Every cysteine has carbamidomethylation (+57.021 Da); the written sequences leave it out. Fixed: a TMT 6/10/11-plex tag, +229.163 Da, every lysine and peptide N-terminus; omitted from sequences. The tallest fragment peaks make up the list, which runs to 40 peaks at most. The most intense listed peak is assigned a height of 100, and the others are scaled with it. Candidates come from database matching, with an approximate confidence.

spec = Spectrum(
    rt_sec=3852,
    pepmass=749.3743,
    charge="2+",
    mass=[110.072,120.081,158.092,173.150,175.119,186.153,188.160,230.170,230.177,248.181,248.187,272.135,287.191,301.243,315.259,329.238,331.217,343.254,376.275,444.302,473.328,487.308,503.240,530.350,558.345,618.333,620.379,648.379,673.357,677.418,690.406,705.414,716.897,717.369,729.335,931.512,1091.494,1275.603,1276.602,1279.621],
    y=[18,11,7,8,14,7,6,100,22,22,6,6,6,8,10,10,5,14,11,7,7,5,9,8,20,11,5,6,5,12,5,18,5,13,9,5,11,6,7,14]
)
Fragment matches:
120.081 immonium F
158.092 y1-NH3
175.119 y1
230.170 tag ion
272.135 y2-NH3
315.259 a1
343.254 b1
444.302 b2
503.240 y4-CH4SO
530.350 a3
558.345 b3
677.418 a4
705.414 b4
717.369 prec-CH4SO++
729.335 y6-CH4SO
931.512 b6
1091.494 y9-CH4SO
Suggested sequence: LTNFPEM[Oxidation]MNR (0.60); else LTNFPEMM[Oxidation]NR (0.40)
Protein match: COP9 signalosome complex subunit 2 (COPS2, P61201); Species: Homo sapiens; Precursor neutral mass: 1496.734 Da

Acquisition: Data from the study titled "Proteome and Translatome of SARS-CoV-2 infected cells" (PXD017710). The biological material was derived from Homo sapiens. Sample details: run type: fraction series; material: cells; fraction: 6. Digest: trypsin. These are HCD spectra acquired on Q Exactive HF.